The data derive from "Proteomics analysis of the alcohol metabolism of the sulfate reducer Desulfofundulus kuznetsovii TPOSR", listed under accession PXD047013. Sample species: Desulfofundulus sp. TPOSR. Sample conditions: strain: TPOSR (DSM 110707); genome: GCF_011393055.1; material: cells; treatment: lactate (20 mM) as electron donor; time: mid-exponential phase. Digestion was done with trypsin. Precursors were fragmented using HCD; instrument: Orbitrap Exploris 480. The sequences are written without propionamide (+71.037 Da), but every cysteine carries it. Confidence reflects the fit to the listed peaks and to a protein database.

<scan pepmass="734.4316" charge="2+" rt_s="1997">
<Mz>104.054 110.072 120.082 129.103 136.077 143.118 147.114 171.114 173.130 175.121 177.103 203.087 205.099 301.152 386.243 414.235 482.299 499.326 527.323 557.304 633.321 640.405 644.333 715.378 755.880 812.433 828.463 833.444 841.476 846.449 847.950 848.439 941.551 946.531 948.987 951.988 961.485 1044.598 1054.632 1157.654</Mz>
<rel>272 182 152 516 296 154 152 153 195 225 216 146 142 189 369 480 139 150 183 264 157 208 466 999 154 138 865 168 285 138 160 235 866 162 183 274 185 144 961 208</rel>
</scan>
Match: LGSGVILLASPVGER, 99%
Chemical formula: C65H114N18O20
Calculated mass: 1466.8457 Da
Precursor error: +2.0 ppm
Intensity explained: 57%
Bond coverage: 8 of 14
Observed mass: 1466.849 Da
Annotation:
ion	m/z
y7	715.378
y10	1054.632
y9	941.551
y8	828.463
b5	414.235
y6	644.333
a5	386.243
y5	557.304
y1	175.121
b7	640.405
GSGV internal	301.152
b6	527.323
a2	143.118
b2	171.114
a6	499.326